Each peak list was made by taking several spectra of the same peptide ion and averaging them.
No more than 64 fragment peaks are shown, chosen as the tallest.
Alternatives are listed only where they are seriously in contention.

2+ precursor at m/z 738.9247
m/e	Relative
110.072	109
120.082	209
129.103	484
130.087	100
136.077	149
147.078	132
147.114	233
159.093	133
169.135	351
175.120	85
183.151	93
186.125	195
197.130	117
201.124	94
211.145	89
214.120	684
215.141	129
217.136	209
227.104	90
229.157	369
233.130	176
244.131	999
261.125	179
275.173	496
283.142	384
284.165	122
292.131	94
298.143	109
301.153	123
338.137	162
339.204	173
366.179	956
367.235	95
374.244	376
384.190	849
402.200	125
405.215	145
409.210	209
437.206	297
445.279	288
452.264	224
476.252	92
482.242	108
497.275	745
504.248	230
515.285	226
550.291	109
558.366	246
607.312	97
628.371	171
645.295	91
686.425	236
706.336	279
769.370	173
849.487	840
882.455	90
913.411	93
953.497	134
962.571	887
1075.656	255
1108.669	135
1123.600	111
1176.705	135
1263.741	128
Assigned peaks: y1-H2O (129.103), y1-NH3 (130.087), imm. Y (136.077), y1 (147.114), a2 (186.125), int. TI-H2O (197.130), y2-NH3 (201.124), b2 (214.120), int. TI (215.141), y3 (275.173), b3-H2O (283.142), int. YQ (292.131), b3 (301.153), y4 (374.244), b4-H2O (384.190), b4 (402.200), int. LYQ (405.215), y5 (445.279), int. YQLA (476.252), b5-H2O (497.275), b5 (515.285), y6 (558.366), b6 (628.371), y7 (686.425), y8 (849.487), y9 (962.571), y10 (1075.656), y11 (1176.705), y12 (1263.741)
Sequence: [Carbamyl]-GISTILYQLAVGAK
P(correct): 0.99
Alternatives: none in contention
Mods: carbamylation on the N-terminus
Explained intensity: 56%
Order taken from the database: G1-I2, G12-A13

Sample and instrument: The origin of the sample is Escherichia coli. Fragmentation type: HCD.